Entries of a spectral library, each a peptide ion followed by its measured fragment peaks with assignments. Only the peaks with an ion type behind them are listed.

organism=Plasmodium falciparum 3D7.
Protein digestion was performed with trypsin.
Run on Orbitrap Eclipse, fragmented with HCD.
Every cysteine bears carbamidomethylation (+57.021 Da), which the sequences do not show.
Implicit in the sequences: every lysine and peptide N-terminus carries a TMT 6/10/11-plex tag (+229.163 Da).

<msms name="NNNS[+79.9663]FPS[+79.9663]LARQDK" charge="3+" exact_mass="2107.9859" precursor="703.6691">
<moz>230.170 376.276 641.320 788.389 563.333 572.299 344.213 619.361 458.256 491.302 829.473 1125.656 636.867 758.436 430.261 480.295</moz>
<height>100 39 30 27 24 18 18 18 16 11 10 10 9 8 7 7</height>
<ann>"tag ion" "y1" "b4-98" "b5-98" "y8-98^2+" "b3" "b1" "y3" "b2" "y2" "y5-17" "y8-98" "y9-98^2+" "y4-17" "a2" "y6^2+"</ann>
</msms>
Reliability: firm

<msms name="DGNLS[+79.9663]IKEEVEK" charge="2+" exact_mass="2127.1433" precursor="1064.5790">
<moz>230.170 376.276 1015.590 516.262 345.197 698.367 601.350 488.266 505.318 604.387 629.345 733.429 811.451 862.472 402.219 317.202</moz>
<height>100 27 13 12 11 10 7 6 5 5 4 4 4 4 4 3</height>
<ann>"tag ion" "y1" "parent-98^2+" "b3" "b1" "b8^2+" "a4" "a3" "y2" "y3" "b4" "y4" "b6-98" "y5" "b2" "a1"</ann>
</msms>
Reliability: firm